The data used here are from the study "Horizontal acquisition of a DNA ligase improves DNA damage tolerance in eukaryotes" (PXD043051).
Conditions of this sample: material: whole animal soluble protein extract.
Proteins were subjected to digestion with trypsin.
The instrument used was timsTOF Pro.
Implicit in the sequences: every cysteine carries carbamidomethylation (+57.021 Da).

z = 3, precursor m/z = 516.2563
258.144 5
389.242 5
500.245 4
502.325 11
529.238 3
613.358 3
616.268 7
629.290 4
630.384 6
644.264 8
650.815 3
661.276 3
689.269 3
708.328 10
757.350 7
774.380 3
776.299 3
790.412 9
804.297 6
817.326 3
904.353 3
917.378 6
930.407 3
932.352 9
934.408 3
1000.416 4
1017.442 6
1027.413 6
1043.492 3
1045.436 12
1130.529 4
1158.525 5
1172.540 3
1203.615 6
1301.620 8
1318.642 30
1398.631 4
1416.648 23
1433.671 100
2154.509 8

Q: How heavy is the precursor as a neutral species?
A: Subtract 1.00728 from the m/z and multiply the result by 3: 1545.747 Da.

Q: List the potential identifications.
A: LDDREQCQLIEK, probability 0.99

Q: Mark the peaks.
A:
- y2-H2O, 258.14
- y3, 389.24
- b4, 500.25
- y4, 502.33
- internal DREQ, 529.24
- y5-NH3, 613.36
- b5, 629.29
- y5, 630.38
- y10-H2O++, 650.82
- y11-H2O++, 708.33
- b6, 757.35
- y6, 790.41
- b7, 917.38
- a8, 1017.44
- b8, 1045.44
- a9, 1130.53
- b9, 1158.53
- y9, 1203.62
- y10-NH3, 1301.62
- y10, 1318.64
- y11-NH3, 1416.65
- y11, 1433.67

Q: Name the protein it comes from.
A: Uncharacterized protein (QVE165_LOCUS4139, A0A813SR55, Adineta steineri), residues 332 to 343; number of other genes with the same peptide: 5.

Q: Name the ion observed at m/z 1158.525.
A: You are looking at b9 at m/z 1158.525, which corresponds to the first 9 residues (LDDREQCQL), charge 1+.

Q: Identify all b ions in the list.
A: b4, b5, b6, b7, b8 and b9.

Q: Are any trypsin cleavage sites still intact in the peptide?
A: 1 altogether: after R4.